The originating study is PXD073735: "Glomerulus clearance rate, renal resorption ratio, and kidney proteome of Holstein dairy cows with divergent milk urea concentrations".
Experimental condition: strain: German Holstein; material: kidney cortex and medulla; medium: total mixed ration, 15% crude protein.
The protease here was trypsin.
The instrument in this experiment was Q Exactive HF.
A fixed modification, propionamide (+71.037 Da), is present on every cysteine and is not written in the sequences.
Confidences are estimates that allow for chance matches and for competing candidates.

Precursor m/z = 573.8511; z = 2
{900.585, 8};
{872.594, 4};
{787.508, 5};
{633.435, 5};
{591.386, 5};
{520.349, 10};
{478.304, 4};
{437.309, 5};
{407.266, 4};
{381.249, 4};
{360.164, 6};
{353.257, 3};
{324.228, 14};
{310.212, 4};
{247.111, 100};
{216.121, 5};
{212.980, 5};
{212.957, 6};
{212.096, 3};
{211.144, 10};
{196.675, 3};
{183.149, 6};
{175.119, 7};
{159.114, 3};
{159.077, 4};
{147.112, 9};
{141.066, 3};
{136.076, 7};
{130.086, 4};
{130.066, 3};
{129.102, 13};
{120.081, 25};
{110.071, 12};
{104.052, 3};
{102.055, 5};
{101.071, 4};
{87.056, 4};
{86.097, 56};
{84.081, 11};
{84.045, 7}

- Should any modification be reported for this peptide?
  No.

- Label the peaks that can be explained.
  247.111 -> y_2 | 211.144 -> b_2 | 310.212 -> b_3 | 407.266 -> b_4 | 520.349 -> b_5 | 633.435 -> b_6 | 787.508 -> b_8 | 900.585 -> b_9 | 183.149 -> a_2 | 872.594 -> a_9 | 324.228 -> PIL internal | 381.249 -> ILPG internal | 478.304 -> PILPG internal | 591.386 -> PILPGL internal | 86.097 -> Imm-L/I | 104.052 -> Imm-M

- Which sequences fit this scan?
  IPVPILPGLPM (prob. 99%)